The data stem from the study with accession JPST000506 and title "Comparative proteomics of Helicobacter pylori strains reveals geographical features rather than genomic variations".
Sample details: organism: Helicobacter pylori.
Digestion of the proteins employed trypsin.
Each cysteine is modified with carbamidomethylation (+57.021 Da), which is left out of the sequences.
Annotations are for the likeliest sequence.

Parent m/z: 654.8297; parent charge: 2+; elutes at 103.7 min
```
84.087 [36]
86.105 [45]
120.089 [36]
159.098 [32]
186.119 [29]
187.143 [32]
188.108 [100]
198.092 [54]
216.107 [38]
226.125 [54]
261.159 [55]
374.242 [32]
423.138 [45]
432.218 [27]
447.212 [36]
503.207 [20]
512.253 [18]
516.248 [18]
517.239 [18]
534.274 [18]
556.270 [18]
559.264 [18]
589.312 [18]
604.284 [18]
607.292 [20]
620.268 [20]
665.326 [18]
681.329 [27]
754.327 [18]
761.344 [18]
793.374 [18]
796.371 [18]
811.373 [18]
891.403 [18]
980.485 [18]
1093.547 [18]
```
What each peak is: 261.159 [y2 +NK], 374.242 [y3 +L], 534.274 [y4 +C], 681.329 [y5 +F], 796.371 [y6 +D], 980.485 [y8 +AL], 1093.547 [y9 +L], 216.107 [b2 +NT], 517.239 [y4-NH3], 589.312 [y10-NH3++], 198.092 [b2-H2O], 188.108 [a2], 423.138 [DFC internal]
Rank 1: NTLALDFCLNK, 99%
Modifications: only the fixed ones
Calculated mass: 1307.6544 Da
Intensity explained: 44%
Cleavages seen: 7 of 10
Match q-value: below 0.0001
Neutral mass: 1307.645 Da